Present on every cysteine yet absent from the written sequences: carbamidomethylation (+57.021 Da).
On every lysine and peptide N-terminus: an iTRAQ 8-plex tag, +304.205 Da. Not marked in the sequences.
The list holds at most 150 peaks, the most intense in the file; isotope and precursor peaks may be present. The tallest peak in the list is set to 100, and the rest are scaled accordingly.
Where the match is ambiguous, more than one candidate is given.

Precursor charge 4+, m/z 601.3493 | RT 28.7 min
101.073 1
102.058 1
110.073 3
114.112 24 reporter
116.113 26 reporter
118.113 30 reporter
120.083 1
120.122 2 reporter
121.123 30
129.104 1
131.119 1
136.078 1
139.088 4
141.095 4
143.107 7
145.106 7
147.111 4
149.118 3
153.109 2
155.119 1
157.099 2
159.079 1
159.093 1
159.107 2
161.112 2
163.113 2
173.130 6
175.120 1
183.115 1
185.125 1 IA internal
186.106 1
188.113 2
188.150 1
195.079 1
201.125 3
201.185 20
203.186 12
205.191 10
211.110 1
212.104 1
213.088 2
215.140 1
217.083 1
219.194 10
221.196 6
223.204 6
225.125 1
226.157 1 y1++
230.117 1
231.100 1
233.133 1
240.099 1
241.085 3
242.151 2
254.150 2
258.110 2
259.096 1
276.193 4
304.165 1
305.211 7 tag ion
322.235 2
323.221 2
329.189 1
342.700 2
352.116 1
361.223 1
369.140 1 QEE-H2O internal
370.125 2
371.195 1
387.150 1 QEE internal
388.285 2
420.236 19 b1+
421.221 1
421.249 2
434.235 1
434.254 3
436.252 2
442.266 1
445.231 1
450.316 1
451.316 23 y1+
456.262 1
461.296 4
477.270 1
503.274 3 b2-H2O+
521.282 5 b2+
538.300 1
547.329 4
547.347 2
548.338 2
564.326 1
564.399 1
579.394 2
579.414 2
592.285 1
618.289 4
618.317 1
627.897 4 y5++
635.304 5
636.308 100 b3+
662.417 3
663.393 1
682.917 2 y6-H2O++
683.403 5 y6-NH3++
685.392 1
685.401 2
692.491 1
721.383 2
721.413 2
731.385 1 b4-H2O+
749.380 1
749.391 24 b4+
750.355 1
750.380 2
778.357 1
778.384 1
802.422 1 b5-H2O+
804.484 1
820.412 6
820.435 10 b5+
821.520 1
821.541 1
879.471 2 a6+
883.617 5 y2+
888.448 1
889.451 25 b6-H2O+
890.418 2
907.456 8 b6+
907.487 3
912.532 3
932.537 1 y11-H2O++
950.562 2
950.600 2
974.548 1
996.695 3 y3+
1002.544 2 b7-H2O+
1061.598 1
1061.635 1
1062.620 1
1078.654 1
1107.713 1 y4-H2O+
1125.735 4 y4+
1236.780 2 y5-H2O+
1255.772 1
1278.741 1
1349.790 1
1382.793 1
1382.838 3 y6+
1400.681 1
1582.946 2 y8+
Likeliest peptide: DTDIASLQEELKK (firm)
Modifications: only the fixed ones | Chemical formula: C84[13C]21H180N25[15N]3O34 | Theoretical neutral mass: 2401.3832 Da | Precursor mass error: -6.3 ppm | Explained intensity: 54% | Taxon: Felis catus | Observed mass: 2401.368 Da | Order not shown by the fragments: none

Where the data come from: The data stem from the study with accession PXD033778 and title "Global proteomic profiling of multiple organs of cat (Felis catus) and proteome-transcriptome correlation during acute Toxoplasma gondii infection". The sample is from Felis catus. Sample details: time: 7 days post-infection. Digested with trypsin. Mass spectrometer: TripleTOF 5600.